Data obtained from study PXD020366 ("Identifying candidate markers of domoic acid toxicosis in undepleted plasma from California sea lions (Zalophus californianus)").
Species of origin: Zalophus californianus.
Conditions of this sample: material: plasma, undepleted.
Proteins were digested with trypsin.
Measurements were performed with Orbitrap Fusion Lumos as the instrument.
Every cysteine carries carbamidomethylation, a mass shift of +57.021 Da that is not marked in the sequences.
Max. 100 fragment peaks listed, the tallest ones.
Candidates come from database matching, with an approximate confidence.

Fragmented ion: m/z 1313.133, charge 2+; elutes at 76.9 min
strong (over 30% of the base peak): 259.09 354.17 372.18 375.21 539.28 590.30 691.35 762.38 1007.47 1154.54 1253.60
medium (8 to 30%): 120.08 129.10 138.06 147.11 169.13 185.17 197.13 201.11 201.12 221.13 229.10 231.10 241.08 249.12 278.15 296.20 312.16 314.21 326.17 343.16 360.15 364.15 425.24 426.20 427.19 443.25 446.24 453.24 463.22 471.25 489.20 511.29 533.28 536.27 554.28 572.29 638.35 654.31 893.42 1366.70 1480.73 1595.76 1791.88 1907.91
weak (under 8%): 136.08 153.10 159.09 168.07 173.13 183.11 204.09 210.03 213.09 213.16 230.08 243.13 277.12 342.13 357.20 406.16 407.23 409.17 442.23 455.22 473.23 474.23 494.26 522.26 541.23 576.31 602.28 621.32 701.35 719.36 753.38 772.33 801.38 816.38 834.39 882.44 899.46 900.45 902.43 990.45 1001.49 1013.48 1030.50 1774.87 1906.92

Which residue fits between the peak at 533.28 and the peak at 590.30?
The residue matching the gap of 57.02 is glycine (G), residue mass 57.02.

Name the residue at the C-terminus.
Lysine, symbol K.

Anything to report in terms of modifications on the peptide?
No modifications to list.

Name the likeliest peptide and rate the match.
EELVTFDPVDNIVFNMATGSAPMK
How sure: 99%
Alternatives: none close

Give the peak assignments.
147.11 y1, 278.15 y2, 375.21 y3, 446.24 y4, 533.28 y5, 590.30 y6, 691.35 y7, 762.38 y8, 893.42 y9, 1007.47 y10, 1154.54 y11, 1253.60 y12, 1366.70 y13, 1480.73 y14, 1595.76 y15, 1791.88 y17, 1906.92 y18, 259.09 b2, 372.18 b3, 471.25 b4, 572.29 b5, 719.36 b6, 834.39 b7, 129.10 y1-H2O, 357.20 y3-H2O, 990.45 y10-NH3, 1774.87 y17-NH3, 241.08 b2-H2O, 354.17 b3-H2O, 453.24 b4-H2O, 554.28 b5-H2O, 701.35 b6-H2O, 816.38 b7-H2O, 231.10 a2, 443.25 a4, 169.13 int(PV-CO), 173.13 int(VT-CO), 183.11 int(VT-H2O), 185.17 int(LV-CO), 197.13 int(PV), 201.11 int(PM-CO), 201.12 int(VT), 213.09 int(DP), 213.16 int(LV), 221.13 int(TF-CO), 229.10 int(PM), 230.08 int(DN), 243.13 int(EL), 249.12 int(TF), 296.20 int(LVT-H2O), 312.16 int(DPV), 314.21 int(LVT), 343.16 int(DNI), 364.15 int(TFD), 426.20 int(PVDN), 442.23 int(VDNI), 463.22 int(VTFD), 539.28 int(PVDNI), 638.35 int(PVDNIV), 120.08 F immonium, 1907.91 y18 isotope

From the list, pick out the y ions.
y1, y2, y3, y4, y5, y6, y7, y8, y9, y10, y11, y12, y13, y14, y15, y17 and y18.

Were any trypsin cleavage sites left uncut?
Missed sites: 0.